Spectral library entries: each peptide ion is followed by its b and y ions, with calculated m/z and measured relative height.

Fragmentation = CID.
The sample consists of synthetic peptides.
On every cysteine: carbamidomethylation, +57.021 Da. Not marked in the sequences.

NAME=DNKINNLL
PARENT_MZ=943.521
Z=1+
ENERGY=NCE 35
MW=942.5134
358.172(85) "b3"
359.229(4) "y3"
471.256(374) "b4"
473.272(16) "y4"
585.299(177) "b5"
586.356(61) "y5"
699.342(281) "b6"
714.451(244) "y6"
812.426(999) "b7"
828.494(946) "y7"

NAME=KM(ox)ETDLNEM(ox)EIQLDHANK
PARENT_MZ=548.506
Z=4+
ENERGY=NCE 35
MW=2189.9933
157.089(4) "y4+++"
195.431(27) "y5+++"
203.094(10) "b3++"
233.126(8) "y6+++"
235.130(34) "y4++"
253.618(9) "b4++"
261.156(24) "y2"
275.812(1) "y7+++"
276.138(32) "b2"
292.643(26) "y5++"
311.131(69) "b5++"
313.507(18) "y8+++"
332.193(25) "y3"
349.185(55) "y6++"
356.521(48) "y9+++"
367.673(174) "b6++"
405.180(165) "b3"
405.533(165) "y10+++"
413.214(180) "y7++"
424.695(272) "b7++"
448.547(375) "y11+++"
469.252(57) "y4"
469.756(304) "y8++"
486.561(668) "y12+++"
489.216(436) "b8++"
506.228(154) "b4"
524.256(818) "y13+++"
534.278(827) "y9++"
562.598(174) "y14+++"
562.734(174) "b9++"
584.279(65) "y5"
596.281(43) "y15+++"
607.795(616) "y10++"
620.610(35) "b15+++"
621.255(587) "b5"
627.255(119) "b10++"
639.295(41) "y16+++"
644.289(65) "b16+++"
672.317(999) "y11++"
683.797(62) "b11++"
688.307(156) "y17+++"
697.363(61) "y6"
729.338(986) "y12++"
734.339(366) "b6"
747.826(57) "b12++"
785.880(28) "y13++"
804.368(11) "b13++"
825.421(32) "y7"
843.394(149) "y14++"
848.382(135) "b7"
930.411(152) "b15++"
938.505(9) "y8"
958.439(4) "y16++"
977.424(18) "b8"
1067.548(3) "y9"
1124.460(3) "b9"
1214.583(1) "y10"

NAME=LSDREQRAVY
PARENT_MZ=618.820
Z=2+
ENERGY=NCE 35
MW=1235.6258
182.081(20) "y1"
201.123(11) "b2"
281.150(29) "y2"
301.151(3) "b5++"
316.150(6) "b3"
318.677(2) "y5++"
352.187(5) "y3"
365.180(4) "b6++"
383.198(6) "y6++"
443.230(457) "b7++"
461.249(999) "y7++"
472.251(110) "b4"
478.749(305) "b8++"
508.288(65) "y4"
518.762(144) "y8++"
528.283(582) "b9++"
562.278(53) "y9++"
601.294(539) "b5"
636.346(395) "y5"
729.353(62) "b6"
765.389(133) "y6"
885.454(3) "b7"
921.490(18) "y7"
956.491(3) "b8"
1036.517(2) "y8"
1055.559(4) "b9"

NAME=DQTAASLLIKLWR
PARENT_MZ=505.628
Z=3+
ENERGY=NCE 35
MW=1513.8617
175.119(4) "y1"
181.103(6) "y2++"
244.093(247) "b2"
301.692(12) "y4++"
345.140(50) "b3"
358.234(21) "y5++"
361.198(9) "y2"
414.776(30) "y6++"
416.178(22) "b4"
471.318(24) "y7++"
474.282(54) "y3"
487.215(53) "b5"
514.834(57) "y8++"
521.301(2) "b10++"
550.353(208) "y9++"
574.247(2) "b6"
585.872(393) "y10++"
602.377(12) "y4"
636.395(999) "y11++"
687.331(13) "b7"
700.425(4) "y12++"
715.461(7) "y5"
800.415(1) "b8"
828.545(3) "y6"
913.499(2) "b9"
1028.661(1) "y8"
1041.594(1) "b10"
1099.699(1) "y9"
1154.678(1) "b11"
1170.736(1) "y10"